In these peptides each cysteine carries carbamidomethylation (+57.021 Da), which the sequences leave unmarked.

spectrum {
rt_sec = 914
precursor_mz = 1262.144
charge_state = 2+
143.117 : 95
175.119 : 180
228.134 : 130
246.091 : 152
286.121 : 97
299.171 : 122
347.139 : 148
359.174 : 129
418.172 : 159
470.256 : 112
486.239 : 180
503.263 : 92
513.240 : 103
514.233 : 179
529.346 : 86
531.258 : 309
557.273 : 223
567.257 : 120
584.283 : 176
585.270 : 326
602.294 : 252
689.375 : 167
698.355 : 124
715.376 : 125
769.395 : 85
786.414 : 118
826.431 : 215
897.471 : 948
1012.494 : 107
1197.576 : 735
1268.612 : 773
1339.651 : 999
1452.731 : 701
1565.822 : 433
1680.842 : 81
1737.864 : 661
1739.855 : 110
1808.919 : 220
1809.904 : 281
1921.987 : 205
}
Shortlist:
1) ATMNLALAGDILAAGQDAHCQLLR - confident, 99%
Cleavages seen: 17 of 23
Order not shown by the fragments: A1-N4, G15-Q16, Q21-L23
What each peak is: y1 at 175.119 | int NL at 228.134 | int MN at 246.091 | b3-H2O at 286.121 | int NLA at 299.171 | int TMN at 347.139 | int MNL at 359.174 | b4 at 418.172 | a5 at 503.263 | b5-NH3 at 514.233 | y4 at 529.346 | b5 at 531.258 | b6-H2O at 584.283 | b6-NH3 at 585.270 | b6 at 602.294 | y5 at 689.375 | b7-NH3 at 698.355 | b7 at 715.376 | b8-NH3 at 769.395 | b8 at 786.414 | y6 at 826.431 | y7 at 897.471 | y8 at 1012.494 | y10 at 1197.576 | y11 at 1268.612 | y12 at 1339.651 | y13 at 1452.731 | y14 at 1565.822 | y15 at 1680.842 | y16 at 1737.864 | y18 at 1921.987

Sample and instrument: Proteolytic enzyme: trypsin. MS/MS acquired on Orbitrap Fusion Lumos.